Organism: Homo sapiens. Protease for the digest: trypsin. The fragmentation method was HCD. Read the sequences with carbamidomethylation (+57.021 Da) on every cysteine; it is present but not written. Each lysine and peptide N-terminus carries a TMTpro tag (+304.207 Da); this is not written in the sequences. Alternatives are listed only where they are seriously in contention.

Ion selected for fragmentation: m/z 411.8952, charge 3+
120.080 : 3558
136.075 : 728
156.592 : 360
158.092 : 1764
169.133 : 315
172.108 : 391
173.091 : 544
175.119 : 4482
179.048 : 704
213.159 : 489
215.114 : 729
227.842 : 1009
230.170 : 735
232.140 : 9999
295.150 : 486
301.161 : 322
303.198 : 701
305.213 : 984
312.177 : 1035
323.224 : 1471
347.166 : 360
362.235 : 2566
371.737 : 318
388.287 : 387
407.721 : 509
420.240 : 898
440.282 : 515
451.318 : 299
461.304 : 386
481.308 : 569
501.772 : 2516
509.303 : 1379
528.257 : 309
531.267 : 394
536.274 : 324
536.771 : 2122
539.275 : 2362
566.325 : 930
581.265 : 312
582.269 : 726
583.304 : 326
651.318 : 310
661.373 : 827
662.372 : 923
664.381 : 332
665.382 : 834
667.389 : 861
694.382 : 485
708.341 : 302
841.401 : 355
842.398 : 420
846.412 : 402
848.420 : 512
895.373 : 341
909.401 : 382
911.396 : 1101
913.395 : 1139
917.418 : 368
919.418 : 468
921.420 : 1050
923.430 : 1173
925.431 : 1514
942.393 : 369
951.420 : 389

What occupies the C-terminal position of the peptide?
Arginine, written R.

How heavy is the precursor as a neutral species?
It comes to 1232.664 Da, via (m/z − 1.00728) × 3.

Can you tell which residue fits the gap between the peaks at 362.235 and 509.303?
A difference of 147.068 is observed; it matches phenylalanine (F), residue mass 147.068.

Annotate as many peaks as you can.
175.12: y1; 120.08: imm. F; 362.24: b1; 158.09: y1-NH3; 509.30: b2; 312.18: y2; 305.21: intact tag; 566.33: b3; 481.31: a2; 295.15: y2-NH3; 694.38: b4; 156.59: y2²⁺; 651.32: y5-NH3; 708.34: y6-NH3

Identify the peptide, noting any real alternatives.
GFGQEVHR
Assignment confidence: secure